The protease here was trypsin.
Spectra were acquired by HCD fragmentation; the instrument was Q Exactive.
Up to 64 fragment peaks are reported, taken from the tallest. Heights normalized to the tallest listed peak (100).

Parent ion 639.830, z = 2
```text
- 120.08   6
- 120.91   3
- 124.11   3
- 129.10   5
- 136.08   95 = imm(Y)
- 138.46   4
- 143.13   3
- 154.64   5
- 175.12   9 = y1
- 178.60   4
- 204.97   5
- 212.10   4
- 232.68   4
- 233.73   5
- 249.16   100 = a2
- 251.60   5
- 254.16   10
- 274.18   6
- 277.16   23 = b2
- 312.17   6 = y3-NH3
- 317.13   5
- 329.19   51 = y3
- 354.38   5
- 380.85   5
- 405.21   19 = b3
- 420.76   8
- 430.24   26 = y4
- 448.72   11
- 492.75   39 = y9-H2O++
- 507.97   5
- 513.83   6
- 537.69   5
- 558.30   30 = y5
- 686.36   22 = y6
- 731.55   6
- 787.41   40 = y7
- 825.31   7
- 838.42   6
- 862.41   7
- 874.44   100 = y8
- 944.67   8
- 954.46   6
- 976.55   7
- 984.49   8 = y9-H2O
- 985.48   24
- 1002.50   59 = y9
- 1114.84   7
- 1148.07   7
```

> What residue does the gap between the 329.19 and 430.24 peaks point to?
It works out to 101.05, which fits threonine (T) (residue mass 101.05).

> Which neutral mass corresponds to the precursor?
It comes to 1277.645 Da, via (m/z − 1.00728) × 2.

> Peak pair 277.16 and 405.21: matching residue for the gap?
The difference is 128.05, which corresponds to glutamine (Q), residue mass 128.06.

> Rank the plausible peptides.
YLQSTQQTPGR (fairly high)

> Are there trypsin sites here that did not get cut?
No site was missed.

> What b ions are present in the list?
b2 and b3.

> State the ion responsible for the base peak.
Ion: y8. m/z: 874.44. Corresponds to the last 8 residues (STQQTPGR), charge 1+.

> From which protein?
Exocyst complex component EXO84 (EXO84, P38261), residues 467 to 477.